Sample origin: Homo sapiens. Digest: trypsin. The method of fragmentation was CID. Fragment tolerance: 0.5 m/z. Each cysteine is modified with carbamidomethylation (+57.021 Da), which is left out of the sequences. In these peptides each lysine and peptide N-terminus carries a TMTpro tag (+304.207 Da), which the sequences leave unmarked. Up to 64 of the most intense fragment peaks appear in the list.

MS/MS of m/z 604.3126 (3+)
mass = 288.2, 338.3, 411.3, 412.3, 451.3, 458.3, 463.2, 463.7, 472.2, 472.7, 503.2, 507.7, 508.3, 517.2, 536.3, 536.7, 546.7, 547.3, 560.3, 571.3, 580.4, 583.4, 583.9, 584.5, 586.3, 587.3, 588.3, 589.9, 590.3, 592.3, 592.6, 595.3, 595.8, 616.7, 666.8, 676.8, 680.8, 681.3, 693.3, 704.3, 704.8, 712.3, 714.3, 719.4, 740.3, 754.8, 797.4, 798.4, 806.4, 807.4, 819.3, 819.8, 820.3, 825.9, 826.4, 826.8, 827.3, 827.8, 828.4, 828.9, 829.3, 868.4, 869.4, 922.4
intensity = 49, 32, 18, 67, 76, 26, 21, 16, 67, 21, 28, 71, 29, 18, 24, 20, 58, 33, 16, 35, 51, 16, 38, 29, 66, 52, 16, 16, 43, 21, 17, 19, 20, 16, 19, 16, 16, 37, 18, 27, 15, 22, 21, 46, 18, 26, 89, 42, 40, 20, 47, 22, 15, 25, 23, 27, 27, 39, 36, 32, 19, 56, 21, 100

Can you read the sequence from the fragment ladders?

Precursor neutral mass is 1809.916 Da (m/z 604.3126, charge state 3+).

y ions: C-terminus first, starting mass water plus a proton (19.018):
y1 451.3: +432.3 = K(+304.21)
y2 580.4: +129.1 = E
y3 740.3: +159.9 = C(+57.02)
y4 797.4: +57.1 = G
y5 868.4: +71.0 = A
From the end of the y ladder to the whole peptide (MH+): 942.5 = an unresolved gap

With a proton (1.007) as the starting point, the b ladder from the N-terminus reads:
b 590.3: +589.3 = tentatively E + R, or V + W, after taking off the terminal +304.21, order unknown
b 719.4: +129.1 = E
b 806.4: +87.0 = S

Joining the ladders at b 806.4 and y 868.4: 137.1 = H

That gives [gap 589.3]ESHAGCEK; these steps do not settle the rest.

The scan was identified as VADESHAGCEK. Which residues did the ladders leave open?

589.3 = [+304.2071]-VAD (calculated 589.340)
The peptide's calculated mass is 1809.918 Da.

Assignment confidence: confident
What each peak is:
* 451.3 = y1
* 463.2 = b6-H2O(2+)
* 472.2 = b6(2+)
* 503.2 = y6(2+)
* 507.7 = b7(2+)
* 536.3 = b8(2+)
* 546.7 = y7(2+)
* 580.4 = y2
* 590.3 = b3
* 681.3 = b10(2+)
* 704.3 = y10(2+)
* 719.4 = b4
* 740.3 = y3
* 797.4 = y4
* 798.4 = y4 M+1
* 806.4 = b5
* 807.4 = b5 M+1
* 868.4 = y5
* 869.4 = y5 M+1